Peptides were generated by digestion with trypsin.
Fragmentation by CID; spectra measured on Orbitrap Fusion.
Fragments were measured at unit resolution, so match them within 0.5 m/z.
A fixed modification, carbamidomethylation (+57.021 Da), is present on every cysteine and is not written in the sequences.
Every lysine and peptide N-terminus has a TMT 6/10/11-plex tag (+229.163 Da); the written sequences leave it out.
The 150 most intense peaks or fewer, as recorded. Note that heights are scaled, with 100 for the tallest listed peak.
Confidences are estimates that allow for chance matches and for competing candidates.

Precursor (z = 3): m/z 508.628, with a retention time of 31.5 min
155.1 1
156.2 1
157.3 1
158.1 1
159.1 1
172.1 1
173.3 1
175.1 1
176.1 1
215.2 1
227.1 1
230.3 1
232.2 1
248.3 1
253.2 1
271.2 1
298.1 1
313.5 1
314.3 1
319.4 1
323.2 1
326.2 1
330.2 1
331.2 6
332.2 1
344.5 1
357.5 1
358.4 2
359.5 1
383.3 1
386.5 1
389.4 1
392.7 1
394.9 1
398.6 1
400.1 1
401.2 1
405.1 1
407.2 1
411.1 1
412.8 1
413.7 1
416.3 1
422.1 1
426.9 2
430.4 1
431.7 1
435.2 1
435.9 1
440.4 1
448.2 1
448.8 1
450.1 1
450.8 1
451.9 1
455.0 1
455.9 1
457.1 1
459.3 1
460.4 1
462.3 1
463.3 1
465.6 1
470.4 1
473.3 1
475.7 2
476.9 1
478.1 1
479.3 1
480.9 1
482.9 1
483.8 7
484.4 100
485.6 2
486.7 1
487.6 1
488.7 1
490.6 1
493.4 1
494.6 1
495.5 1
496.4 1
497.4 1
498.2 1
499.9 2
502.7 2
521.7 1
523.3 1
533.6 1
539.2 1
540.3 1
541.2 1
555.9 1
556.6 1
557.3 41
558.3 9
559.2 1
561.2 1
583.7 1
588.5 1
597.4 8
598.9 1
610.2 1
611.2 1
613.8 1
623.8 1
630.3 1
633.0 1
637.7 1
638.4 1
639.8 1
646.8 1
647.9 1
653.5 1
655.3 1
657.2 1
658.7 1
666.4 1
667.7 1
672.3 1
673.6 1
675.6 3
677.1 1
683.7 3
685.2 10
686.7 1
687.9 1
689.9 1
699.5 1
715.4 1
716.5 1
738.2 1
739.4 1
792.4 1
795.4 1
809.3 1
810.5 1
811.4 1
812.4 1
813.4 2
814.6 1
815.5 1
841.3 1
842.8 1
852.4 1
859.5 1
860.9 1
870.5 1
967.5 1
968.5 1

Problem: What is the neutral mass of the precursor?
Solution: The neutral mass is 1522.862 Da, from (m/z − 1.00728) × 3.

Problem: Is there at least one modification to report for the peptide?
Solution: No, nothing to report.

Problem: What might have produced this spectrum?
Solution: QKHDPEVGR
Probability: 0.99

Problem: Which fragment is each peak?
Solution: [(331.2, "y3 +VGR"), (557.3, "y5 +PE"), (426.9, "b3++ +QKH"), (484.4, "b4++ +D"), (597.4, "b6++ +PE"), (675.6, "b8++ +VG"), (558.3, "y5 13C")]

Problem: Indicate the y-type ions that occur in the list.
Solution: y3 and y5.

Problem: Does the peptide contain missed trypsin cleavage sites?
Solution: 1 missed: after K2.

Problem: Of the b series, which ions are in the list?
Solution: b3, b4, b6 and b8.

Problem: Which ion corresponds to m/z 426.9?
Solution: The peak at m/z 426.9 is assigned to b3++, which represents the first 3 residues (QKH), charge 2+.